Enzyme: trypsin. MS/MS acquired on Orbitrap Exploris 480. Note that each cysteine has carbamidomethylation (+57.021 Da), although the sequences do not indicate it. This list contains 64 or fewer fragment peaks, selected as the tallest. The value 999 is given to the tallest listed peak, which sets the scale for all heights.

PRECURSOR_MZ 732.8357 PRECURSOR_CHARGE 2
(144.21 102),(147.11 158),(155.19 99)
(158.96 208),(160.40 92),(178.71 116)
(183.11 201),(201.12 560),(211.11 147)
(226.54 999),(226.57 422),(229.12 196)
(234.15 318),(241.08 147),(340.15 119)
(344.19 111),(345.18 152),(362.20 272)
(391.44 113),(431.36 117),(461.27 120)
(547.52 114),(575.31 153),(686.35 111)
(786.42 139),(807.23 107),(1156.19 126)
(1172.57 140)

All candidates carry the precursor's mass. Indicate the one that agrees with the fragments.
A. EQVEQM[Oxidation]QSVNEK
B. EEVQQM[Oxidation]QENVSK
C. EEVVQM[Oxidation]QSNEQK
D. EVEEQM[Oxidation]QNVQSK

The answer is D.

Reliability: 0.99
Assigned peaks:
- y1, 147.11
- a2, 201.12
- b2-H2O, 211.11
- b2, 229.12
- y2, 234.15
- b3-H2O, 340.15
- y3-H2O, 344.19
- y3-NH3, 345.18
- y3, 362.20
- y4, 461.27
- y5, 575.31
- y6-NH3, 686.35